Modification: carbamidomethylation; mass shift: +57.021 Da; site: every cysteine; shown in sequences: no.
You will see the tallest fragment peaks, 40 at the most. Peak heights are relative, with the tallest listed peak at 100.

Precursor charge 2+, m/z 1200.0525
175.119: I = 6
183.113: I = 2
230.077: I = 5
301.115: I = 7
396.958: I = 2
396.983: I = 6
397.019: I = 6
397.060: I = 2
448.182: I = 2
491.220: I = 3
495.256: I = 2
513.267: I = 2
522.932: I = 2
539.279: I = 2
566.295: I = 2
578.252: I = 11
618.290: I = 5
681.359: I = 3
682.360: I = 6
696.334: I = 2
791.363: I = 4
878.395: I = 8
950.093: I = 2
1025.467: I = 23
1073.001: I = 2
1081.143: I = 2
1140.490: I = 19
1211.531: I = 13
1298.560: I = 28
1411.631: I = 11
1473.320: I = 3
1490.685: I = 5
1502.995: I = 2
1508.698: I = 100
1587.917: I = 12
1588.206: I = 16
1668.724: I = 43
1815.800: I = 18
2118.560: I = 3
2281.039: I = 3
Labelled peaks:
* 175.12 = y1
* 491.22 = y4
* 578.25 = y5
* 791.36 = y7
* 878.40 = y8
* 1025.47 = y9
* 1140.49 = y10
* 1211.53 = y11
* 1298.56 = y12
* 1411.63 = y13
* 1508.70 = y14
* 1668.72 = y15
* 1815.80 = y16
* 513.27 = b5
* 1490.69 = y14-H2O
* 495.26 = b5-H2O
* 566.30 = b6-H2O
* 230.08 = ND internal
* 301.12 = NDA internal
* 448.18 = NDAF internal
Peptide: LGINDAFCPLSADFSNVSNSDR
Confidence: almost certain
Mods: only the fixed ones
Chemical formula: C101H155N29O37S
Error: +1.9 ppm
Share of listed intensity explained: 79%
Backbone bonds with an ion: 14 of 21
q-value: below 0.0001
Neutral mass: 2398.090 Da
Order not fixed by the main ion series: L1-D5, N16-V17, N19-D21

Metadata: The sample comes from Schistosoma mansoni. Sample conditions: material: esophageal fragment; time: adult, 45 days after mouse infection. Proteolytic enzyme: trypsin.